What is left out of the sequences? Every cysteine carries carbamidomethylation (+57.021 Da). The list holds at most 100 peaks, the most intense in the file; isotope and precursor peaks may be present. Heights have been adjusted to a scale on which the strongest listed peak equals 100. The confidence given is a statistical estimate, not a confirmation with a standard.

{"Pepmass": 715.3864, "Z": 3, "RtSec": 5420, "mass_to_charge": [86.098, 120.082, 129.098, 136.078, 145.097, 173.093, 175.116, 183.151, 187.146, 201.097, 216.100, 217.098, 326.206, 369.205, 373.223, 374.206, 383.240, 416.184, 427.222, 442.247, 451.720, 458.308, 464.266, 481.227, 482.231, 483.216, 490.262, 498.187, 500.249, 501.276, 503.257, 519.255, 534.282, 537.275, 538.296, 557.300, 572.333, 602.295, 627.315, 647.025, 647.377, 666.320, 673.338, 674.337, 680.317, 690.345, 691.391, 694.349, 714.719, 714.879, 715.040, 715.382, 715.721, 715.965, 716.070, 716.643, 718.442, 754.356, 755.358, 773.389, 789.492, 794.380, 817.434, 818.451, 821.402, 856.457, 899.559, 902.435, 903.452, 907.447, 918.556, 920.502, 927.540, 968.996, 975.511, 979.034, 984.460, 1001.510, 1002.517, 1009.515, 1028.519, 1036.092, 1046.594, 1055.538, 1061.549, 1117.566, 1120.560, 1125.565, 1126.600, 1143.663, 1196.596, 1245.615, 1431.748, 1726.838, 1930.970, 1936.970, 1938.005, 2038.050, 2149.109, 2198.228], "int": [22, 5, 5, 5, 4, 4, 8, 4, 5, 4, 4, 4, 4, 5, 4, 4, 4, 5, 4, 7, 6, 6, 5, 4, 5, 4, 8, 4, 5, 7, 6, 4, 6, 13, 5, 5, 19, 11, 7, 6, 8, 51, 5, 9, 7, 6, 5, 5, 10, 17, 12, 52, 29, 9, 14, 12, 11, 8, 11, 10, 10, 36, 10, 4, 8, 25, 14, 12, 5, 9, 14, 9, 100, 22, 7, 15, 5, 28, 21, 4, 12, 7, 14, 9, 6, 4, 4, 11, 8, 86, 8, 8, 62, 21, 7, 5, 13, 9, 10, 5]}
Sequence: M(+15.99)KQVGNVEVPQEAFLAVLR
Conf.: 99%
PTMs: oxidation on M1 | Formula: C95H158N26O28S | Precursor error: -4.0 ppm | Backbone bonds with an ion: 10 of 18 | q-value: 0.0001 | Protein: Elongation factor 4 (lepA, P26843) | Location: 140-158 | Taxon: Pseudomonas fluorescens | Measured neutral mass: 2143.137 Da | Stretches of unproven order: M1-V4, G5-N6, A13-L15, A16-L18
Interpreted peaks:
86.098	L/I immonium
120.082	F immonium
175.116	y1
451.720	b8 2+
458.308	y4
503.257	b4
572.333	y10 2+
674.337	b6
715.382	prec 3+
715.721	prec 3+ isotope
773.389	b7
789.492	y7
902.435	b8
918.556	y8
984.460	b9-NH3
1001.510	b9
1002.517	b9 isotope
1046.594	y9
1126.600	y10-NH3
1143.663	y10

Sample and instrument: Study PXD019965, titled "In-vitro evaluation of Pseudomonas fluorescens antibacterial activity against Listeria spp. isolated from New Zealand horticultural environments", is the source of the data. Origin (species): Pseudomonas fluorescens. Conditions of this sample: material: cells; medium: BHI broth; time: 24 h growth; extract: whole-cell lysate, tryptic digest. Peptides were generated by digestion with trypsin. The measurements were made on TripleTOF 6600.